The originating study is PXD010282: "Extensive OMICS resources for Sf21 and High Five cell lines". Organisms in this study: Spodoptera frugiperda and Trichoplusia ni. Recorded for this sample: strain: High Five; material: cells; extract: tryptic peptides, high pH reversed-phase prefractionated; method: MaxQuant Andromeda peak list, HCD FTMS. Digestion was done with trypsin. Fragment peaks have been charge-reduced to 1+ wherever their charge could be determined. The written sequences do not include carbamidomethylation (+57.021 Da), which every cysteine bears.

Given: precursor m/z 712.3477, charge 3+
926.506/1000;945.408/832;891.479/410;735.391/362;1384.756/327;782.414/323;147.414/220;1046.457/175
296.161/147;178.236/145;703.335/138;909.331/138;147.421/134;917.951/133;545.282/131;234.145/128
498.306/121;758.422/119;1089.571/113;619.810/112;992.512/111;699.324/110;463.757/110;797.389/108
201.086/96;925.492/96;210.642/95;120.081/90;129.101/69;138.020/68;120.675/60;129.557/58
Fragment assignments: 234.15 [y2 +SK], 735.39 [y7], 891.48 [y9 +GV], 992.51 [y10 +T], 1089.57 [y11 +P], 498.31 [b4], 945.41 [b8], 1046.46 [b9 +T], 129.10 [y1-18]
Best hit: RILDCDGDTPTGVTSLAESK [strong, 90%]
Elemental formula: C87H147N25O35S; Calculated mass: 2134.0212 Da; Precursor mass error: +0.0 ppm; Cleavages seen: 7 of 19; Observed mass: 2134.021 Da